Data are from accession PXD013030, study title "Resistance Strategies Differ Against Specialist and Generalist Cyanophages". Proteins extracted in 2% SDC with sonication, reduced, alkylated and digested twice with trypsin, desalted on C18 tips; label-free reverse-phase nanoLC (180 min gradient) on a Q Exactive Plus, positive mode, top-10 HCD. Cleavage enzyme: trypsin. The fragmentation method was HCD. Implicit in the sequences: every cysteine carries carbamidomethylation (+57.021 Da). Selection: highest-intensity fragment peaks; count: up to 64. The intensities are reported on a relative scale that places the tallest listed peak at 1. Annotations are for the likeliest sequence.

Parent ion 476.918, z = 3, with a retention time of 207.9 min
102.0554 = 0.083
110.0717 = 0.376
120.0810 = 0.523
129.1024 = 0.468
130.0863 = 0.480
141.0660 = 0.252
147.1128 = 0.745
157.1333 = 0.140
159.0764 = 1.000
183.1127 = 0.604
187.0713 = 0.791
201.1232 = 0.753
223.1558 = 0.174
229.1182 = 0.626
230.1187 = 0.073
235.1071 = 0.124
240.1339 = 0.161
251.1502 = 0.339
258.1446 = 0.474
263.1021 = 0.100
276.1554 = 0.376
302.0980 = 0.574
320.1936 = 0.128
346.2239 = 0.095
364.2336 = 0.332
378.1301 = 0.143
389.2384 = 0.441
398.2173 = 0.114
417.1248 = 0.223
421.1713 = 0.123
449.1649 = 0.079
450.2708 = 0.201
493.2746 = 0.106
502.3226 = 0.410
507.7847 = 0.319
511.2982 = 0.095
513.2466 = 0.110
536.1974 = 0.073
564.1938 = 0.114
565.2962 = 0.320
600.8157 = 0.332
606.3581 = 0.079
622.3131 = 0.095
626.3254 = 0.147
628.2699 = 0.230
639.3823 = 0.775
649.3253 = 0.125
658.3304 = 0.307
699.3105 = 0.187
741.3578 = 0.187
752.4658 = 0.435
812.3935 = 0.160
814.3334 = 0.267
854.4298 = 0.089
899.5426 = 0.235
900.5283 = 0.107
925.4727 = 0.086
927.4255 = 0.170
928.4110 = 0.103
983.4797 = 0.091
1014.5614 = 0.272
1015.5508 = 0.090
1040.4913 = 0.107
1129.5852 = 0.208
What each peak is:
147.1128 y1
276.1554 y2
389.2384 y3
502.3226 y4
639.3823 y5
320.1936 y5^2
752.4658 y6
899.5426 y7
450.2708 y7^2
1014.5614 y8
507.7847 y8^2
1129.5852 y9
565.2962 y9^2
600.8157 y10^2
658.3304 y11^2
229.1182 b2
927.4255 b8
129.1024 y1-H2O
130.0863 y1-NH3
258.1446 y2-H2O
649.3253 y11-H2O^2
201.1232 a2
159.0764 int(DA-CO)
187.0713 int(DA)
223.1558 int(LH-CO)
235.1071 int(DF-CO)
251.1502 int(LH)
263.1021 int(DF)
302.0980 int(DAD)
364.2336 int(LHI)
378.1301 int(DDF)
398.2173 int(FLH)
417.1248 int(DADD)
449.1649 int(ADDF)
493.2746 int(HIIE)
513.2466 int(DFLH)
102.0554 imm(E)
110.0717 imm(H)
120.0810 imm(F)
230.1187 b2 iso1
Best match: LDADDFLHIIEK
Probability correct: 99%
Modified residues: none | Molecular formula: C65H101N15O21 | Theoretical neutral mass: 1427.7296 Da | Explained intensity: 79% | Bonds covered: 11 of 11 | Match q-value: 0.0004 | Order not fixed by the main ion series: none